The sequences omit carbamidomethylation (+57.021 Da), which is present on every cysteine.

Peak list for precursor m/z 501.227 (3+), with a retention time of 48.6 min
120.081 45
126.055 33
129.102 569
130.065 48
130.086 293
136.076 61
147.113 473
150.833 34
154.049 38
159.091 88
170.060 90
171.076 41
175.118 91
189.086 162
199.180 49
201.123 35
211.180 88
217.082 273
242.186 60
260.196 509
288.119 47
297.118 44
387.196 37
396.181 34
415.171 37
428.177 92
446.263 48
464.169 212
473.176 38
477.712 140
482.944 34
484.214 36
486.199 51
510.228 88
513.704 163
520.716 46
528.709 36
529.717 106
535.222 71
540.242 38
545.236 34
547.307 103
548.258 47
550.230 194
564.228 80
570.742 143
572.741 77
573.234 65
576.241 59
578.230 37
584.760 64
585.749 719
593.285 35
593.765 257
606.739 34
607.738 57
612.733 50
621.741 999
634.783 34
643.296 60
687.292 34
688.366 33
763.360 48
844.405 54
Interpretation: SEVPGIFCAGADLK plus a calcium ion in place of two protons (+37.947 Da), site not determined
ID confidence: tentative
Peak annotations: 120.08 [immonium F]; 129.10 [y1-H2O]; 130.09 [y1-NH3]; 147.11 [y1]; 189.09 [a2]; 217.08 [b2]; 242.19 [y2-H2O]; 260.20 [y2]; 396.18 [y11+++]; 545.24 [y10++]; 584.76 [y11-H2O++]; 593.77 [y11++]; 634.78 [y12-NH3++]; 643.30 [y12++]

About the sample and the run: The sample was taken from Mus musculus. Conditions of this sample: medium: heavy lysine (13C6-lysine) diet. The proteins had been digested by trypsin. Precursors were fragmented using HCD; instrument: Q Exactive.